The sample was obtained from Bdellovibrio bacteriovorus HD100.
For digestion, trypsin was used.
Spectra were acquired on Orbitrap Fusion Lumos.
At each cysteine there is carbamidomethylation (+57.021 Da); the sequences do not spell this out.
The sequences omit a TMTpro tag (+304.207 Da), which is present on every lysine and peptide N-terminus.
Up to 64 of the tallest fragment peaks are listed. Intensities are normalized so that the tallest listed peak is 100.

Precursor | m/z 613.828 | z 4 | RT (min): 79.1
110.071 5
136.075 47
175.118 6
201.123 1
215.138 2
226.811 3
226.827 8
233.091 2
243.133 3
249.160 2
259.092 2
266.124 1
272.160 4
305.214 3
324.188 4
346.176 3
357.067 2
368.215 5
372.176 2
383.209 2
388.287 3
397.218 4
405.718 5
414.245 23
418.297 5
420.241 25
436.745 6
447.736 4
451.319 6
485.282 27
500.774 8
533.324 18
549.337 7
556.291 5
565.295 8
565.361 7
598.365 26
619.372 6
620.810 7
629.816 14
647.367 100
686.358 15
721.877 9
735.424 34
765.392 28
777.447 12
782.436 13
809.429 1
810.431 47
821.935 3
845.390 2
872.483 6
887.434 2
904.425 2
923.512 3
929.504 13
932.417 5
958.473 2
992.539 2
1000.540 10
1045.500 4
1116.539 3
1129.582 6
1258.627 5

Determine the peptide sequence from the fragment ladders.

Precursor m/z 613.828, charge 4+, neutral mass 2451.283 Da.

Reading from the C-terminal end, the y series starts at water plus a proton (19.018):
y1 175.118: +156.100 = R
y(n) 414.245: +239.127 = an open gap
y(n) 485.282: +71.037 = A
y(n) 598.365: +113.083 = L/I
y(n) 735.424: +137.059 = H
y(n) 872.483: +137.059 = H
y(n) 929.504: +57.021 = G
y(n) 1000.540: +71.036 = A
y(n) 1129.582: +129.042 = E
y(n) 1258.627: +129.045 = E
The last y ion falls 1193.66 short of MH+, which corresponds to an open gap

b series from the N-terminal end, starting value H+ (1.007):
b1 420.241: +419.234 = D with the terminal +304.21
b2 533.324: +113.083 = L/I
b3 647.367: +114.043 = N
b4 810.431: +163.064 = Y
b5 923.512: +113.081 = L/I

Joining the ladders at b 923.512 and y 1258.627: 271.16 = an open gap

Together the steps give DLNYL[271.16]EEAGHHLA[239.127]R, with each open stretch written as its mass. I and L are not distinguished.

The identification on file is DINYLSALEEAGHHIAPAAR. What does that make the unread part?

271.16 Da is SAL, whose residues add up to 271.153.
239.127 Da is PAA, whose residues add up to 239.127.
The whole peptide comes to 2451.283 Da, against 2451.283 measured.

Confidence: confident
Fragment matches:
110.071  immonium H
136.075  immonium Y
175.118  y1
201.123  int(LS)
215.138  int(LE-CO)
243.133  int(LE)
259.092  int(EE)
266.124  int(AGH)
272.160  int(LSA)
305.214  cleaved tag
368.215  y7^2
372.176  int(LEE)
397.218  y4-NH3
414.245  y4
420.241  b1
436.745  y8^2
485.282  y5
500.774  y10^2
533.324  b2
556.291  y11-H2O^2
565.295  y11^2
598.365  y6
619.372  a3
620.810  y12-H2O^2
629.816  y12^2
647.367  b3
686.358  y13^2
721.877  y14^2
735.424  y7
765.392  y15^2
782.436  a4
810.431  b4
821.935  y16^2
872.483  y8
923.512  b5
929.504  y9
992.539  b6-H2O
1000.540  y10
1129.582  y11
1258.627  y12